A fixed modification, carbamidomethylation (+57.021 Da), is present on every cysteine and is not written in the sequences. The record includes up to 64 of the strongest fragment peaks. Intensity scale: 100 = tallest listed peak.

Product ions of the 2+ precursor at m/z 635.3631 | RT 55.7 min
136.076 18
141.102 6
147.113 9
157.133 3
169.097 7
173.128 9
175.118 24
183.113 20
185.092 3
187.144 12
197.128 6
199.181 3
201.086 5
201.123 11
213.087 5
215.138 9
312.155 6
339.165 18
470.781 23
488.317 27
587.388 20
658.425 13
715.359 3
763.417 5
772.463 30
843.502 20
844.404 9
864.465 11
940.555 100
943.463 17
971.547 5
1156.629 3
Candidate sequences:
  LSEPANAVTVLR (high, 99%)
Modifications: none; Theoretical neutral mass: 1268.7089 Da; Share of listed intensity explained: 69%; Neutral mass: 1268.712 Da
Peaks accounted for: 940.555 y_9; 772.463 y_7; 488.317 y_4; 175.118 y_1; 470.781 y_9++; 183.113 b_2-H2O; 587.388 y_5; 843.502 y_8; 658.425 y_6; 201.123 b_2; 173.128 a_2; 169.097 internal PA; 141.102 internal PA-CO; 312.155 b_3-H2O; 1156.629 y_11

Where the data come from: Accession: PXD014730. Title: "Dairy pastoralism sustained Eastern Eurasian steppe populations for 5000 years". Sample conditions: organism: Homo sapiens (ancient); material: dental calculus; extract: demineralized, SP3 protein extraction. Digest: trypsin. Mass spectrometer: Q Exactive.